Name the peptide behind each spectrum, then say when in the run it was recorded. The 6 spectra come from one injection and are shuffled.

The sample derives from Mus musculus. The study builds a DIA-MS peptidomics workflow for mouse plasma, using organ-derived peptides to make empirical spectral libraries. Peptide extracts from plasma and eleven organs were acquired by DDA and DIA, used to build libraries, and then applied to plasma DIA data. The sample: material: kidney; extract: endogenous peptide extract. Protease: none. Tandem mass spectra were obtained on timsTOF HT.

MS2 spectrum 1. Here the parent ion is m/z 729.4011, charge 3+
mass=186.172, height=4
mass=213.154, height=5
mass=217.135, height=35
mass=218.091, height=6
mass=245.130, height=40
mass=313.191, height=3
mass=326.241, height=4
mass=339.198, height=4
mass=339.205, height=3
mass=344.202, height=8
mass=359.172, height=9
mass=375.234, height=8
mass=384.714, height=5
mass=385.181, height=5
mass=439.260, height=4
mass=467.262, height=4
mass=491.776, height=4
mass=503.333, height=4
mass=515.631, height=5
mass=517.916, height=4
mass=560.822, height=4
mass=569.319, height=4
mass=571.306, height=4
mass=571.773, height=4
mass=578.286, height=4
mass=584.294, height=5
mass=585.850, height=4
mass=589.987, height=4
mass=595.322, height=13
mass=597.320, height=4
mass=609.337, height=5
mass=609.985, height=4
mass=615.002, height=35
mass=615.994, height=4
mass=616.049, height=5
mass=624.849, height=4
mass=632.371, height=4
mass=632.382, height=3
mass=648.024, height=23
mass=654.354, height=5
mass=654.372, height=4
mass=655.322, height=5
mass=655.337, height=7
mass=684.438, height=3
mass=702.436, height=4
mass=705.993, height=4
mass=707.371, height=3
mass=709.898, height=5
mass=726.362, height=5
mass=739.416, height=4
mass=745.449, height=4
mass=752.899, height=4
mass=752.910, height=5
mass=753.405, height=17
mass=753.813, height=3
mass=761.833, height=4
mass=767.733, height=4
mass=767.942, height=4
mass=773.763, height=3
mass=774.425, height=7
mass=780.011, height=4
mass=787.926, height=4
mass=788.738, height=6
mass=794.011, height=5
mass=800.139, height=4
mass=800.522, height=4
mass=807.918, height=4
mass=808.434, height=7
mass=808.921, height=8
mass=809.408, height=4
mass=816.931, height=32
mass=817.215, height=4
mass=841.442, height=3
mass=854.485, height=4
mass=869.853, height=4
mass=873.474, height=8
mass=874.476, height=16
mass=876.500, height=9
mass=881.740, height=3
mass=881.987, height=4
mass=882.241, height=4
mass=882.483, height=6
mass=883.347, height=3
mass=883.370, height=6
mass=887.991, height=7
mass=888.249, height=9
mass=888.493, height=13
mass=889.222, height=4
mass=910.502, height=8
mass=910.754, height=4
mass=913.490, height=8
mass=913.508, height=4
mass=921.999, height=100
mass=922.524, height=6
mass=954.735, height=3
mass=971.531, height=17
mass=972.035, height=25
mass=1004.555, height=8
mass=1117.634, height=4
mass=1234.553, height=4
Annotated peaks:
y3 +SLR 375.234
y4 +K 503.333
y5 +E 632.371
y6 +L 745.449
y7 +M 876.500
y8 +Q 1004.555
y9 +L 1117.634
y10 2+ +M 624.849
y13 2+ +GAQ 752.899
y14 2+ +Q 816.931
y15 2+ +L 873.474
y16 2+ +P 921.999
y16 3+ 615.002
y17 2+ +V 971.531
y17 3+ 648.024
b2 +MI 245.130
b3 +V 344.202
b7 739.416
y14-H2O 2+ 807.918
y16-NH3 2+ 913.490
a2 217.135
internal QGAQ 385.181
internal PLQGA 467.262
internal PLQGAQ 595.322
y17 2+ 13C 972.035
Peptide: MIVPLQGAQMLQMLEKSLR, 99%
RT: 55.4 min

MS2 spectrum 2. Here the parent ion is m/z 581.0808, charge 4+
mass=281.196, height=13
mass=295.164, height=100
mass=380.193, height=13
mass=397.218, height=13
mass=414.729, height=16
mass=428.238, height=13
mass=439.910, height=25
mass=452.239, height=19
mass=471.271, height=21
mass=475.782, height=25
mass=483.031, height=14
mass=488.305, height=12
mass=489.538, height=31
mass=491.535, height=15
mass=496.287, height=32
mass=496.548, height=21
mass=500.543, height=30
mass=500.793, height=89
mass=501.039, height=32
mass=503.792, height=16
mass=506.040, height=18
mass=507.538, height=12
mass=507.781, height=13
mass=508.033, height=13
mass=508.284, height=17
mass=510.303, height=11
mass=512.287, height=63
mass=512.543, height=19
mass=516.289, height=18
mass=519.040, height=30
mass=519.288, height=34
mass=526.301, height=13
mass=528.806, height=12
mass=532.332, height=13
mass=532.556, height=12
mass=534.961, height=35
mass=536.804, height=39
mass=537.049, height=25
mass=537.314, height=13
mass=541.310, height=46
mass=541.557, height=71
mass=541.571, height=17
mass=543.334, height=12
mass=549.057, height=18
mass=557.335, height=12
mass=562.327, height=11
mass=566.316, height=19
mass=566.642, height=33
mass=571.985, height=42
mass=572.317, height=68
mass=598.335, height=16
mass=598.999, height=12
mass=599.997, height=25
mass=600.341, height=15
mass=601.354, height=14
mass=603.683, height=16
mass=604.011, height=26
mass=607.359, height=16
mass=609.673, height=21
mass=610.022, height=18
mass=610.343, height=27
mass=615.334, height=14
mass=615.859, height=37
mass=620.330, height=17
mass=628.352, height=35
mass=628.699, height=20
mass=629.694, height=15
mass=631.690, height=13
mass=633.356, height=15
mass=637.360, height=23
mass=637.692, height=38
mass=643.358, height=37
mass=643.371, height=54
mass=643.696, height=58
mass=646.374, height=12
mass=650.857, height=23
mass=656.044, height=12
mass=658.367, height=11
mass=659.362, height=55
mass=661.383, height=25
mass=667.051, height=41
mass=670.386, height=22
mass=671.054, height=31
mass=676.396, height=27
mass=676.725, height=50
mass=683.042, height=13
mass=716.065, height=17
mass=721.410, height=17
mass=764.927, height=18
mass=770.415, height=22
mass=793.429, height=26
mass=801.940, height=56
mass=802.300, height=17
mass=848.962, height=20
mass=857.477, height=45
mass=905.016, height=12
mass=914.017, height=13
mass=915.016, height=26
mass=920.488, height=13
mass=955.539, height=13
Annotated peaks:
y2 +YL 295.164
b8 2+ 452.239
b9 2+ +K 516.289
b11 2+ +KA 615.859
b12 2+ +S 659.362
b12 3+ 439.910
b14 2+ +PN 764.927
b15 2+ +G 793.429
b16 2+ +K 857.477
b16 3+ 571.985
b17 2+ +L 914.017
b17 3+ 609.673
b18 3+ +T 643.358
b19 3+ +V 676.396
y12-NH3 2+ 637.360
b9-NH3 2+ 507.781
b12-NH3 2+ 650.857
b16-NH3 2+ 848.962
b17-H2O 2+ 905.016
b18-H2O 2+ 955.539
internal PNGK 397.218
internal PNGKL 510.303
b16 3+ 13C 572.317
b18 3+ 13C 643.696
b19 3+ 13C 676.725
Peptide: (+42.01)-GDKGTRVFKKASPNGKLTVYL, 99%
RT: 23.1 min

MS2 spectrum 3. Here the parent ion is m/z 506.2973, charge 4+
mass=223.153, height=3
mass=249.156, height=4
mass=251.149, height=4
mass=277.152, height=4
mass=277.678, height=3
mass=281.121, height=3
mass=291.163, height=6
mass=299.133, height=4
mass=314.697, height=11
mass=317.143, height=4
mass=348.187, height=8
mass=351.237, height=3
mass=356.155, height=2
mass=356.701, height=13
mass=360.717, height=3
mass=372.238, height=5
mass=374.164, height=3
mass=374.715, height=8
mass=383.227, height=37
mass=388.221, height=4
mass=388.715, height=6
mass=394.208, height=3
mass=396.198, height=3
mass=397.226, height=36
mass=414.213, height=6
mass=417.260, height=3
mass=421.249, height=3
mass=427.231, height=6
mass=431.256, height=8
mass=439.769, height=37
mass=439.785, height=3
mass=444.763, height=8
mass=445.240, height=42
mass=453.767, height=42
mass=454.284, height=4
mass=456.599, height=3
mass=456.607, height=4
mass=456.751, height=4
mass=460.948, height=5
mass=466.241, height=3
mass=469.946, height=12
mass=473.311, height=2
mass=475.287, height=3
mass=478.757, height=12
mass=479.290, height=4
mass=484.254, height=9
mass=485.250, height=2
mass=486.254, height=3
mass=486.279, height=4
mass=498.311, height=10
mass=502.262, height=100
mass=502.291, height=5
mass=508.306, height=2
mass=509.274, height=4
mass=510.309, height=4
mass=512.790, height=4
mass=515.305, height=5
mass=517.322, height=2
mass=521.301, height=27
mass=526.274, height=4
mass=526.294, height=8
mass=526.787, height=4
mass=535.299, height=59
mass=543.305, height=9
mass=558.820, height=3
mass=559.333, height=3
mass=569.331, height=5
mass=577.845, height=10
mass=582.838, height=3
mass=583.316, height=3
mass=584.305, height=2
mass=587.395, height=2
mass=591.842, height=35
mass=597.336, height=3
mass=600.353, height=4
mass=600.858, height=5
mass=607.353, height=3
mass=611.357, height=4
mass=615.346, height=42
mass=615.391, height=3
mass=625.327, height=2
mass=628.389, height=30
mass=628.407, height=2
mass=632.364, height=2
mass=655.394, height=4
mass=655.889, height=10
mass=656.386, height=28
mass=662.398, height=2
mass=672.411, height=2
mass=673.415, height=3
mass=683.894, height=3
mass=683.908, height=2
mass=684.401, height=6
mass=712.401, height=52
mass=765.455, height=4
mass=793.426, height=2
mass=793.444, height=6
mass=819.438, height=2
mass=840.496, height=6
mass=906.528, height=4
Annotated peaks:
y3 +SGK 291.163
y4 +G 348.187
y5 +P 445.240
y6 +G 502.262
y7 +L 615.346
y8 +P 712.401
y8 2+ 356.701
y9 +K 840.496
y11 2+ +YL 558.820
y13 2+ +HL 683.894
b3 +RSK 372.238
b4 +N 486.279
b5 +G 543.305
b6 +I 656.386
b7 +H 793.444
b7 2+ 397.226
b8 +L 906.528
b8 2+ 453.767
b9 2+ +Y 535.299
b10 2+ +L 591.842
b11 2+ +K 655.889
b12 3+ +P 469.946
y5-H2O 427.231
y6-H2O 484.254
y7-H2O 597.336
b5-NH3 526.274
b7-H2O 2+ 388.221
b7-NH3 2+ 388.715
b8-H2O 2+ 444.763
b9-H2O 2+ 526.294
b9-NH3 2+ 526.787
b10-H2O 2+ 582.838
a5 515.305
a6 628.389
internal IH-CO 223.153
internal IH 251.149
internal LY 277.152
internal GPGS 299.133
internal HLY 414.213
internal PLGPGS 509.274
Peptide: RSKNGIHLYLKPLGPGSGK, 99%
RT: 17.1 min

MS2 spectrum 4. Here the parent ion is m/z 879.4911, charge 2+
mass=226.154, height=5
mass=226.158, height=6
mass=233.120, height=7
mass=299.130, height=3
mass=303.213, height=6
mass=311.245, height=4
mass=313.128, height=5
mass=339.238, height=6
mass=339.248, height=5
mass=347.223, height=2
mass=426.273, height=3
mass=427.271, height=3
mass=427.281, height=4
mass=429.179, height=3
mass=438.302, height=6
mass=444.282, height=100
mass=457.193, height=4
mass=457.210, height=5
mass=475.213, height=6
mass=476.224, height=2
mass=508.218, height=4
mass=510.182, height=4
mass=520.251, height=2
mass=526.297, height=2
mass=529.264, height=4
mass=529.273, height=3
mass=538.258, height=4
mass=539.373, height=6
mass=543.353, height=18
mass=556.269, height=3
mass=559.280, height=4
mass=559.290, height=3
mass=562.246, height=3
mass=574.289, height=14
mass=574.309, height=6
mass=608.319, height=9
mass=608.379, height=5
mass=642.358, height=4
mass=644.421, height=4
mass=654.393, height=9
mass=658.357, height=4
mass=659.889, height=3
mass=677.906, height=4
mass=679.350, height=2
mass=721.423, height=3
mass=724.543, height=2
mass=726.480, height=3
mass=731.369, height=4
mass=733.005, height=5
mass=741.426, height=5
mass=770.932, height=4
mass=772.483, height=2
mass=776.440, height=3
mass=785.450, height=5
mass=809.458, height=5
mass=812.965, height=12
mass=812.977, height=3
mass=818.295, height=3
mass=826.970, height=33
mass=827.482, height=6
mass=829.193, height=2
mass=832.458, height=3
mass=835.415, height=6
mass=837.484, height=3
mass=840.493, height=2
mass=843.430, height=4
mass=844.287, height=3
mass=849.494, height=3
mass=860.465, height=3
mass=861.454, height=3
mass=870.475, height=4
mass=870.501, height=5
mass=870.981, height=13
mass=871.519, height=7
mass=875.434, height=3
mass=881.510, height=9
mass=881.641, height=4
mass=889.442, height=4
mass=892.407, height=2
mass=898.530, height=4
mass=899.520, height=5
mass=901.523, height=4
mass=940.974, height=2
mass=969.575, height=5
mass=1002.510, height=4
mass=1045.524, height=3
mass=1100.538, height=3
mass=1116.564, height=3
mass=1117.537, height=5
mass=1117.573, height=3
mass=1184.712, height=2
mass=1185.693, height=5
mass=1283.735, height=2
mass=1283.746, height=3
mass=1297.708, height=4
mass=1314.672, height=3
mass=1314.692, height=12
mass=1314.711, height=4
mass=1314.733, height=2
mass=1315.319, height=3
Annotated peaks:
y3 +KLS 347.223
y4 +P 444.282
y5 +V 543.353
y10 898.530
y11 +A 969.575
y13 +SK 1184.712
y14 +V 1283.746
y15 2+ +A 677.906
y16 2+ +S 721.423
y17 2+ +Q 785.450
b5 475.213
b6 +V 574.289
b12 1045.524
b13 +A 1116.564
b14 2+ +V 608.319
b15 +V 1314.692
b18 2+ +PKL 826.970
y4-H2O 426.273
y10-NH3 881.510
y17-H2O 2+ 776.440
b3-H2O 299.130
b5-H2O 457.210
b6-H2O 556.269
b9-NH3 843.430
precursor-H2O 2+ 870.475
precursor-NH3 2+ 870.981
internal PK 226.154
internal PKL 339.238
b13 13C 1117.573
Peptide: STQSAVSKAGAGAVVPKLS, 99%
RT: 20.3 min

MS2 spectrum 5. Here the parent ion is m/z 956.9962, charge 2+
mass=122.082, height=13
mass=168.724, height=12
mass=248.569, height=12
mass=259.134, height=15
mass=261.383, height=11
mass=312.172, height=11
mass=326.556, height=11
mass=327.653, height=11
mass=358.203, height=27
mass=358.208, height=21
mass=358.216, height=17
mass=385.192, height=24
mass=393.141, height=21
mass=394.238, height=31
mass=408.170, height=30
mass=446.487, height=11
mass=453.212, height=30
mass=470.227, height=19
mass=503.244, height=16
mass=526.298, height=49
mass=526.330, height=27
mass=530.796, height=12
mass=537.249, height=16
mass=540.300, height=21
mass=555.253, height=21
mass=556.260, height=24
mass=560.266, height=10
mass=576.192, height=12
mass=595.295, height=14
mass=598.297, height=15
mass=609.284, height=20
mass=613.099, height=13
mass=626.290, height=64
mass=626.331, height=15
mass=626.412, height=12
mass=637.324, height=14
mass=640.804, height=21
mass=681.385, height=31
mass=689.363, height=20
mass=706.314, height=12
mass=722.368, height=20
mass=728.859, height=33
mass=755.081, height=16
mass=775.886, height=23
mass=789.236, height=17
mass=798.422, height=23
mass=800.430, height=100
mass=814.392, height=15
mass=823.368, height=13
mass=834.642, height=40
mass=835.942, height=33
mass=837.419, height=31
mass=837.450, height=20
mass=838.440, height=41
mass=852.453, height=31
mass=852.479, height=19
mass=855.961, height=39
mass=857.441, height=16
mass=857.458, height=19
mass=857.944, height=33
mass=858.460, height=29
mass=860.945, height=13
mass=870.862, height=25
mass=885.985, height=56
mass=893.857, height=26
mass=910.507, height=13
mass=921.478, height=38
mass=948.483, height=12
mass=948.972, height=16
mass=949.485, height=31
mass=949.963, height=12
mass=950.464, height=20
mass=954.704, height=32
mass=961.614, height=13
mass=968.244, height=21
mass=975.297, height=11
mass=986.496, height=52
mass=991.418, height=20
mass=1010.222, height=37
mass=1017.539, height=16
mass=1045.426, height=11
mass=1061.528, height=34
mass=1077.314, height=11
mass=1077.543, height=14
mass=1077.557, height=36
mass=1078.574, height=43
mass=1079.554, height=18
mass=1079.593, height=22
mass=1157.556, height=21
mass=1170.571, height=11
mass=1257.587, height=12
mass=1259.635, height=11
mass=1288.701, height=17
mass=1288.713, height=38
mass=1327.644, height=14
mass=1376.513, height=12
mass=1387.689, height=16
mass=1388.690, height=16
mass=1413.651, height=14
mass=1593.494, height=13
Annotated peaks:
y3 +PKN 358.208
y5 +PA 526.298
y8 +PTQ 852.453
y10 +PQ 1077.557
y16 2+ 800.430
y17 2+ +N 857.441
y18 2+ +Q 921.478
b6 555.253
b7 +A 626.290
b11 1061.528
b13 +PT 1259.635
b14 +Q 1387.689
y6-NH3 637.324
b6-H2O 537.249
b8-NH3 706.314
a7 598.297
precursor-NH3 2+ 948.483
b14 13C 1388.690
Peptide: AQNPSGAPLPQPTQPAPKN, 99%
RT: 16.8 min

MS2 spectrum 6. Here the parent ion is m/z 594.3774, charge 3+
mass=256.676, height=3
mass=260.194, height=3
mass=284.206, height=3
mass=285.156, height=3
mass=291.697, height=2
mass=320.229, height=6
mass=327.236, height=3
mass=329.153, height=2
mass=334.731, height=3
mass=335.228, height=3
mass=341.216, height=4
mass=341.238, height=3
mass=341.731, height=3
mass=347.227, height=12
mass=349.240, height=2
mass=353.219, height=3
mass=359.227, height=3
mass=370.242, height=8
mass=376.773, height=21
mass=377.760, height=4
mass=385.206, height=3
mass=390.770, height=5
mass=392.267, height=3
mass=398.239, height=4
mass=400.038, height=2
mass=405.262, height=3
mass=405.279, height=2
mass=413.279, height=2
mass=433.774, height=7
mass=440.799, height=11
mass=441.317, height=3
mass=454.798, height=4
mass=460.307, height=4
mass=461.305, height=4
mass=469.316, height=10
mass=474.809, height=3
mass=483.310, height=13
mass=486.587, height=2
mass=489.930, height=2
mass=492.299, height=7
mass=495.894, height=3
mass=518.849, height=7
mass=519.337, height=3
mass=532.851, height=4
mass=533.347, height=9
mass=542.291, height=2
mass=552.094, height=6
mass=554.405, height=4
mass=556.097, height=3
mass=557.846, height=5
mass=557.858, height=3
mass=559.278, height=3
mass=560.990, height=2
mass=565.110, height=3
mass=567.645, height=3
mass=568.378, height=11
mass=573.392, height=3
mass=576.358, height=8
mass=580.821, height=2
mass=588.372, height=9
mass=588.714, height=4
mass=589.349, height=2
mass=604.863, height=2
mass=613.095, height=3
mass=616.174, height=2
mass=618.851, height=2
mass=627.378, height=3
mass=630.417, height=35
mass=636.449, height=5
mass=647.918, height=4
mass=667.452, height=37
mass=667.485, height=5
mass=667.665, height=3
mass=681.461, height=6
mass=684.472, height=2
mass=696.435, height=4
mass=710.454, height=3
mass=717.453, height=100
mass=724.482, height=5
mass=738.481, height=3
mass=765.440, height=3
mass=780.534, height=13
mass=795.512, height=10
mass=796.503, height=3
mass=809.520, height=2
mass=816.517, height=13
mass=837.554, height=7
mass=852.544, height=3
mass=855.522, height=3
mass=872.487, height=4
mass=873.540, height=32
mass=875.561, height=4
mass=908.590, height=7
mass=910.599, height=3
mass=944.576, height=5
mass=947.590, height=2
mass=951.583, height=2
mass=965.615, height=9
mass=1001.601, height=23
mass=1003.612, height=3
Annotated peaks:
y2 +LK 260.194
y3 +S 347.227
y4 +I 460.307
y5 +L 573.392
y6 +G 630.417
y7 +S 717.453
y7 2+ 359.227
y8 +V 816.517
y9 +G 873.540
y10 +A 944.576
y11 +G 1001.601
y12 2+ +I 557.846
b3 +(+42.01)-AKK 370.242
b4 +V 469.316
b5 +V 568.378
b6 +V 667.452
b7 +I 780.534
b7 2+ 390.770
b8 +G 837.554
b9 +A 908.590
b9 2+ 454.798
b10 +G 965.615
b10 2+ 483.310
b11 2+ +V 532.851
b12 2+ +S 576.358
b13 2+ +G 604.863
y9-H2O 855.522
y11-H2O 2+ 492.299
y14-H2O 2+ 647.918
b3-NH3 353.219
b10-H2O 947.590
a4 441.317
precursor-H2O 3+ 588.372
precursor-NH3 3+ 588.714
internal GAGV 285.156
internal KVV 327.236
internal VIGA 341.216
Peptide: (+42.01)-AKKVVVIGAGVSGLISLK, 99%
RT: 38.8 min